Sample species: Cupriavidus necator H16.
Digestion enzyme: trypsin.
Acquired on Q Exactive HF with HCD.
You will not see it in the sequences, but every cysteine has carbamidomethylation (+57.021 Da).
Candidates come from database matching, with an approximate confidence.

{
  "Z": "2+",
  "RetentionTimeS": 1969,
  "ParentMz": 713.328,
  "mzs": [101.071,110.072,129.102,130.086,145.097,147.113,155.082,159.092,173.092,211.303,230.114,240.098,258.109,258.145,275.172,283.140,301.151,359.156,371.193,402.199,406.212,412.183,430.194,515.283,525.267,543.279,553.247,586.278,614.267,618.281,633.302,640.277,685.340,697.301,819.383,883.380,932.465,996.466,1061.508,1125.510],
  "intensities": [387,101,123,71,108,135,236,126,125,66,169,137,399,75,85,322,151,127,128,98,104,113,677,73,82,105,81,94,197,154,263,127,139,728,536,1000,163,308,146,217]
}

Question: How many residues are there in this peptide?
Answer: A total of 12 residues.

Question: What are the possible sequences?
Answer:
1. ATQEIWGSM(+15.99)MQK, 95%

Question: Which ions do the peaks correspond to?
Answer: 101.071 immonium Q | 129.102 y1-H2O | 130.086 y1-NH3 | 145.097 a2 | 147.113 y1 | 155.082 b2-H2O | 159.092 immonium W | 173.092 b2 | 230.114 internal TQ | 240.098 internal QE-H2O | 258.109 internal QE | 258.145 y2-NH3 | 275.172 y2 | 283.140 b3-H2O | 301.151 b3 | 359.156 internal TQE | 371.193 internal QEI | 402.199 a4 | 406.212 y3 | 412.183 b4-H2O | 430.194 b4 | 515.283 a5 | 525.267 b5-H2O | 543.279 b5 | 553.247 y4 | 618.281 y10-H2O^2 | 633.302 y6-CH4SO | 640.277 y5 | 697.301 y6 | 819.383 y7-CH4SO | 883.380 y7 | 932.465 y8-CH4SO | 996.466 y8 | 1061.508 y9-CH4SO | 1125.510 y9

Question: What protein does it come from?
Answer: DUF2059 domain-containing protein (H16_A0790, Q0KDI4), residues 154 to 165.

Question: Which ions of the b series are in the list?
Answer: b2, b3, b4 and b5.

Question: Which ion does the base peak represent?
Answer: At m/z 883.380: y7, corresponding to the last 7 residues (WGSMMQK), charge 1+.

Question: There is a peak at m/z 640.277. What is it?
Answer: m/z 640.277 corresponds to y5, i.e. the last 5 residues (SMMQK), charge 1+.